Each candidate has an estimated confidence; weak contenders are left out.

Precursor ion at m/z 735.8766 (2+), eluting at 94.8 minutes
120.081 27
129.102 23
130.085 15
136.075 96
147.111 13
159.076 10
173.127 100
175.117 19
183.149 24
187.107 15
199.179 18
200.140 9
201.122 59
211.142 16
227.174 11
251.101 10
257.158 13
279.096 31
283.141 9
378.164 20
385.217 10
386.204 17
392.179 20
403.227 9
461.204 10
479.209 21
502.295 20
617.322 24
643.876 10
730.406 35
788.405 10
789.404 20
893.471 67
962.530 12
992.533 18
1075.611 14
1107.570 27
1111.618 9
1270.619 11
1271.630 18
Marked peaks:
147.111	y_1 +K
403.227	y_3 +QQ
502.295	y_4 +V
617.322	y_5 +D
730.406	y_6 +L
893.471	y_7 +Y
992.533	y_8 +V
1107.570	y_9 +D
1270.619	y_10 +Y
201.122	b_2 +SL
479.209	b_4 +YD
129.102	y_1-H2O
130.085	y_1-NH3
257.158	y_2-H2O
385.217	y_3-H2O
386.204	y_3-NH3
461.204	b_4-H2O
173.127	a_2
251.101	internal-YD-CO
279.096	internal-YD
378.164	internal-YDV
392.179	internal-LYD
136.075	Y immonium
Peptide candidates:
  SLYDVYLDVQQK	confident
Mods: none
Formula: C67H103N15O22
Precursor error: -1.1 ppm
Share of listed intensity explained: 73%
Bonds covered: 9 of 11
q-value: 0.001
Precursor neutral mass: 1469.739 Da
Specificity: one end was not made by the enzyme
Residues the ladder does not order: S1-L2

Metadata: The sample: organism: bacterioplankton community (unclassified bacteria); material: seawater, 0.2-3 µm filter fraction (free-living bacteria); setting: coastal North Sea, 1 m depth, spring phytoplankton bloom; time: sampling day 7; time of day: 9 pm (late); fraction: gel slice 19. Proteolysis: trypsin. The measurements used Q Exactive as the mass spectrometer and HCD for fragmentation.